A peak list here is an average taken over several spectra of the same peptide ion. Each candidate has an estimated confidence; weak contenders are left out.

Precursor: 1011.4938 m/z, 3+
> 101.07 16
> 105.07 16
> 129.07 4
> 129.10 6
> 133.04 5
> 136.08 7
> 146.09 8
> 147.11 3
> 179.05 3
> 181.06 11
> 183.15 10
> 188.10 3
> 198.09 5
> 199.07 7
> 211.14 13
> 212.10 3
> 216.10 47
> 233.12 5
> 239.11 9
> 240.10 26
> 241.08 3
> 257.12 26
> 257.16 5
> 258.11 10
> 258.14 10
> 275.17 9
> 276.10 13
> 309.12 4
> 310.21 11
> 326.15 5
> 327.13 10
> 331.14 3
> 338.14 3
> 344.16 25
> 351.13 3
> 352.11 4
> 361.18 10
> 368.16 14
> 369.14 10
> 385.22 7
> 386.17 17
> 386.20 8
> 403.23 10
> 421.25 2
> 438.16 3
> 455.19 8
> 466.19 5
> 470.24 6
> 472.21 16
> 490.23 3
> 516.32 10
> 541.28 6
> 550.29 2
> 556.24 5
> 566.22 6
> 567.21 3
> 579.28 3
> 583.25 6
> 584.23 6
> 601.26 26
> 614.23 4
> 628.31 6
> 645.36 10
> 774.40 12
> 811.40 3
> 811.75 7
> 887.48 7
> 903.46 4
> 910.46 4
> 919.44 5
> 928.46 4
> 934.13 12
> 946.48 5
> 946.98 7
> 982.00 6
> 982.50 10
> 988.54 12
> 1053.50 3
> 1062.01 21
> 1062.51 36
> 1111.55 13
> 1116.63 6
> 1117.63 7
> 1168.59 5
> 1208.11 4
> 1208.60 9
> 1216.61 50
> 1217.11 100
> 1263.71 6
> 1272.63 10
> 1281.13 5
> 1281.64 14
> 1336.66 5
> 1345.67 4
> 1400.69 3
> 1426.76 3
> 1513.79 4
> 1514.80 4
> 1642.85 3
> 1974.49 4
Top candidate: SQQQEPLVC[Carbamidomethyl]ASYQSYFKTIEELQQK
Assignment confidence: 0.99
Modified residues: carbamidomethylation on C9
Chemical formula: C133H206N34O45S
Share of listed intensity explained: 81%
Cleavages seen: 21 of 24
Source protein: Keratin, type I cuticular Ha3-I (KRT33A, O76009)
Position in protein: 92-116
Taxon: Homo sapiens
Order not fixed by the main ion series: P6-L7, S11-Q13
Ion assignments:
147.11	y1 +K
275.17	y2 +Q
403.23	y3 +Q
516.32	y4 +L
645.36	y5 +E
774.40	y6 +E
887.48	y7 +I
988.54	y8 +T
1116.63	y9 +K
1263.71	y10 +F
1426.76	y11 +Y
1513.79	y12 +S
946.48	y15++ +SYQ
982.00	y16++ +A
1062.01	y17++ +C[Carbamidomethyl]
1111.55	y18++ +V
1216.61	y20++ +PL
1281.13	y21++ +E
982.50	y24+++ +QQQ
216.10	b2 +SQ
344.16	b3 +Q
472.21	b4 +Q
601.26	b5 +E
811.40	b7 +PL
910.46	b8 +V
129.10	y1-H2O
257.16	y2-H2O
258.14	y2-NH3
385.22	y3-H2O
386.20	y3-NH3
1208.11	y20-NH3++
1272.63	y21-NH3++
1336.66	y22-NH3++
1400.69	y23-NH3++
198.09	b2-H2O
199.07	b2-NH3
326.15	b3-H2O
327.13	b3-NH3
455.19	b4-NH3
583.25	b5-H2O
584.23	b5-NH3
188.10	a2
183.15	internal PL-CO
211.14	internal PL
240.10	internal QE-H2O
257.12	internal QQ
258.11	internal QE
310.21	internal PLV
331.14	internal VC[Carbamidomethyl]A
368.16	internal QQE-H2O
386.17	internal QQE
466.19	internal SYQS
470.24	internal PLVC[Carbamidomethyl]
541.28	internal PLVC[Carbamidomethyl]A
628.31	internal PLVC[Carbamidomethyl]AS
101.07	imm. Q
133.04	imm. C(cam)
136.08	imm. Y
946.98	y15++ isotope
1062.51	y17++ isotope
1117.63	y9 isotope
1208.60	y20-NH3++ isotope
1217.11	y20++ isotope
1281.64	y21++ isotope
1514.80	y12 isotope

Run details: The sample is from Homo sapiens. Fragmentation method: HCD.